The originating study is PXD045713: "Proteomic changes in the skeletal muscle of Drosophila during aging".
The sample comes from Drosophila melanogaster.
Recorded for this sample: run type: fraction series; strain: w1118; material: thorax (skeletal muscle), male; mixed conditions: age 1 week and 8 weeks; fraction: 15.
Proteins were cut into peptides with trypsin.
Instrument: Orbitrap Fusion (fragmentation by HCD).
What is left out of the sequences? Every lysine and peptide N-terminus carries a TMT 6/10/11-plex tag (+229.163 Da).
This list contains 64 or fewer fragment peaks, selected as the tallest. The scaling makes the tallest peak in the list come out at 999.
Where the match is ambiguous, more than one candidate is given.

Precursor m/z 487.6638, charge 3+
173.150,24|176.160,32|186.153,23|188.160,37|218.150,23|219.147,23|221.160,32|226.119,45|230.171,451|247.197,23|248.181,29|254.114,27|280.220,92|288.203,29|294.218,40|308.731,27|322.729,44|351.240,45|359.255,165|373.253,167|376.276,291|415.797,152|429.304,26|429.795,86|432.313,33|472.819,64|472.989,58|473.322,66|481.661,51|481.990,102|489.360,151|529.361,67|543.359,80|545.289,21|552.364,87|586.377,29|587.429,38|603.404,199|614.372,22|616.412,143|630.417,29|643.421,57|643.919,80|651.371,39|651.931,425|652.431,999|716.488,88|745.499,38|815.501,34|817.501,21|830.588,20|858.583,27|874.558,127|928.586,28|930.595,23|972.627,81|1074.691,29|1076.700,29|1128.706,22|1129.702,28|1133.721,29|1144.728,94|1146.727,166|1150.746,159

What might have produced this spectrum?
KGTLNLK - very high, 99%

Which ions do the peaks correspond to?
376.276 y1
489.360 y2
603.404 y3
716.488 y4
874.558 y6
587.429 b1
294.218 b1^2+
322.729 b2^2+
745.499 b3
373.253 b3^2+
858.583 b4
429.795 b4^2+
972.627 b5
543.359 b6^2+
586.377 y3-NH3
830.588 a4
481.661 prec-H2O^3+
481.990 prec-NH3^3+
230.171 intact tag

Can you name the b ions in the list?
b1, b2, b3, b4, b5 and b6.

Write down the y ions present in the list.
y1, y2, y3, y4 and y6.